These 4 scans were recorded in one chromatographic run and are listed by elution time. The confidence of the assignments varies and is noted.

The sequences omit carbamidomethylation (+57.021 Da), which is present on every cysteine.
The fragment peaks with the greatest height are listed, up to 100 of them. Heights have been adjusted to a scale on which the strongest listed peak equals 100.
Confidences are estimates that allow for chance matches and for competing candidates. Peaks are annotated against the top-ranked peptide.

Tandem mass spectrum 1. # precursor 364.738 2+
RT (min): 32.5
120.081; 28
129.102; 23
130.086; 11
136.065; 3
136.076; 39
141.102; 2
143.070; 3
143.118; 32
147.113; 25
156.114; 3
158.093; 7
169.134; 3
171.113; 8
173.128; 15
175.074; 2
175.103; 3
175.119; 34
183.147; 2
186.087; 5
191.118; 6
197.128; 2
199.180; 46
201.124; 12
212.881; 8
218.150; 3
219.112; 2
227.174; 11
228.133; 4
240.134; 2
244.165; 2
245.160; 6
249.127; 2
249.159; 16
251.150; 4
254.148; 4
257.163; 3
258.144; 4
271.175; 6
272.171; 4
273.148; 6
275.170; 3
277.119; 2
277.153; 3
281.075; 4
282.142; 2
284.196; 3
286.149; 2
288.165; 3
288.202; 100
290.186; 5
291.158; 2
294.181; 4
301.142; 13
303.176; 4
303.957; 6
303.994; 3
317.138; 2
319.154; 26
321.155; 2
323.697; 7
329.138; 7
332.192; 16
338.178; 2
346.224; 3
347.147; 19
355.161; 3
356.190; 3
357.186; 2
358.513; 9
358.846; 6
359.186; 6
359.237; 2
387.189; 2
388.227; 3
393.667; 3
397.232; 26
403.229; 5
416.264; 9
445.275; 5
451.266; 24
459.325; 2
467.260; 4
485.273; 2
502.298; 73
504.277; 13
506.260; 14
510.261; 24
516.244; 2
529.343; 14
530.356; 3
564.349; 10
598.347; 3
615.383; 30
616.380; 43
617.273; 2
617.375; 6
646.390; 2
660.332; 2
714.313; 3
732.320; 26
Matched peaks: 147.113 -> y1 | 275.170 -> y2 | 332.192 -> y3 | 445.275 -> y4 | 502.298 -> y5 | 615.383 -> y6 | 227.174 -> b2 | 284.196 -> b3 | 129.102 -> y1-H2O | 130.086 -> y1-NH3 | 258.144 -> y2-NH3 | 485.273 -> y5-NH3 | 598.347 -> y6-NH3 | 564.349 -> b6-H2O | 199.180 -> a2 | 228.133 -> internal GLG | 356.190 -> internal GLGQ
Match: LLGLGQK
Confidence: probable, 95%
Could also be: nothing close
Organism: Homo sapiens
Precursor neutral mass: 727.461 Da

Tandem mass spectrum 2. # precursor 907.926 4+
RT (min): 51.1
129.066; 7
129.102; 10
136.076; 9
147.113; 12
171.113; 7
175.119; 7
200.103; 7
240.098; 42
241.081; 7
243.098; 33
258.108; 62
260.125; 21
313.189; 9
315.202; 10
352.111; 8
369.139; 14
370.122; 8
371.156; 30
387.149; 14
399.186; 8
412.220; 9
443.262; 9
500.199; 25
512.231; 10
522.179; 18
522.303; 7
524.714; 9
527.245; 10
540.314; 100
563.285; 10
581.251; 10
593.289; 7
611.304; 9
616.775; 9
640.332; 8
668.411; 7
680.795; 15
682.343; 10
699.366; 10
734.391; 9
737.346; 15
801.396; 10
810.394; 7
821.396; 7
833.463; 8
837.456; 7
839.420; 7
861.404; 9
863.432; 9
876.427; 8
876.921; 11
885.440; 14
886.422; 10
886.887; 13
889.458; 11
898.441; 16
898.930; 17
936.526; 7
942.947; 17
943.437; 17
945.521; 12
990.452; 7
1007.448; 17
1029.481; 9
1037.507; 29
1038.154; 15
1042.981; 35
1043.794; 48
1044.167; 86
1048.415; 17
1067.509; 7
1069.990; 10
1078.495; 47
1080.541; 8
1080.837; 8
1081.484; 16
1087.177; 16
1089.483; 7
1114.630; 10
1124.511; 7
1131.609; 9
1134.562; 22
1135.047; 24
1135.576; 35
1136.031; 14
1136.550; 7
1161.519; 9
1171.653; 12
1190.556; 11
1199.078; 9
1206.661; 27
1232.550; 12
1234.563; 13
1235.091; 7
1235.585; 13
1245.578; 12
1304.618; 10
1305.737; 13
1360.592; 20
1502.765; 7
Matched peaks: no ion series assigned
Match: not identified
Precursor neutral mass: 3627.675 Da

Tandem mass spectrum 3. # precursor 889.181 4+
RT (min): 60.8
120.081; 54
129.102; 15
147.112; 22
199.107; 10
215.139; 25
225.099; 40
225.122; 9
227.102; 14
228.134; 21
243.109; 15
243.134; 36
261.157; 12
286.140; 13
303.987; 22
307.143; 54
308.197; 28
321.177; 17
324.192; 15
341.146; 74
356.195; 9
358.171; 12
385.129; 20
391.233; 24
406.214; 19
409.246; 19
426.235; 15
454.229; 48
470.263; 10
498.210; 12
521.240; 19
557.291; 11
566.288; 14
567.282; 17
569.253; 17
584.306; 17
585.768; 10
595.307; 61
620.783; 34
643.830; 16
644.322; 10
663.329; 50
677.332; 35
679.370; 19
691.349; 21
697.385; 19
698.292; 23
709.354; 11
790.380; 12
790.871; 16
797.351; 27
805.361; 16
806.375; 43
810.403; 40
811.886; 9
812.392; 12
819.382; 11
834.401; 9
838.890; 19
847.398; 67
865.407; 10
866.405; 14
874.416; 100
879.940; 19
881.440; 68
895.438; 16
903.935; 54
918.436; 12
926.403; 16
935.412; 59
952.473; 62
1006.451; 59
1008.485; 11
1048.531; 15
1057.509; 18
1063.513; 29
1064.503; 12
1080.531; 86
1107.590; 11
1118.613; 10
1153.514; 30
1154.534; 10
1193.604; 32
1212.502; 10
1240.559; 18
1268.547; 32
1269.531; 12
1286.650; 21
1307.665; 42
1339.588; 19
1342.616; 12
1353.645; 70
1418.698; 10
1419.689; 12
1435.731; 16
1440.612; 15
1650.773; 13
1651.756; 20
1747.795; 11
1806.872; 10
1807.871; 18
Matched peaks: no ion series assigned
Match: no peptide assigned
Precursor neutral mass: 3552.695 Da

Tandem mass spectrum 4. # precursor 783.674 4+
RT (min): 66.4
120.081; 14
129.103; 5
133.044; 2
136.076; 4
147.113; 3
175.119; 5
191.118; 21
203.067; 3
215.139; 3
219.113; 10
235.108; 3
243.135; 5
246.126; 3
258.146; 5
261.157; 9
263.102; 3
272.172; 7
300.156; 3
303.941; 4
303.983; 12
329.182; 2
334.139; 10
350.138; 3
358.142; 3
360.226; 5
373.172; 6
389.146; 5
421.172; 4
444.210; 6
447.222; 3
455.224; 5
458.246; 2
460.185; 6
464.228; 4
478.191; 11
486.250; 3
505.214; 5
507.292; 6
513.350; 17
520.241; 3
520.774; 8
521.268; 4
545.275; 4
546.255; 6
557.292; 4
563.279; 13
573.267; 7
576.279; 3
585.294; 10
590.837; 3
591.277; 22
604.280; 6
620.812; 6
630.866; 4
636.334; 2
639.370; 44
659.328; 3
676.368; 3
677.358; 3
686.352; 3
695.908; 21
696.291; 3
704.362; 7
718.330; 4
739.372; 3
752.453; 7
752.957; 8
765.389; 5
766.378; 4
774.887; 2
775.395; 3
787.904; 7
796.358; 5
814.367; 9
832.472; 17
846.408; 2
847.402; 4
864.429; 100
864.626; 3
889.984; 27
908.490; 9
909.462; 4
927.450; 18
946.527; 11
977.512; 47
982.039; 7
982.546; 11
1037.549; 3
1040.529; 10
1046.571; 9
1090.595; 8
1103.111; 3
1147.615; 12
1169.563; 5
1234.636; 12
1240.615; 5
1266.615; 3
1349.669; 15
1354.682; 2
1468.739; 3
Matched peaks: no ion series assigned
Match: no reliable match
Precursor neutral mass: 3130.667 Da

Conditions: The sample material stems from Homo sapiens. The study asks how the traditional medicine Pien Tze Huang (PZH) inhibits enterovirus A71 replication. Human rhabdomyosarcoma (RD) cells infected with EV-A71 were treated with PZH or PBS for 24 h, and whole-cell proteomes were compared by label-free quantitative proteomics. Recorded for this sample: strain: RD cell line; EV-A71 strain H; material: cells; medium: DMEM with 2% FBS; treatment: EV-A71 infection + Pien Tze Huang; dose: 20 µg/mL Pien Tze Huang; MOI 0.01; time: 24 h. Digestion protease: trypsin. Spectra were recorded on Q Exactive HF using HCD fragmentation.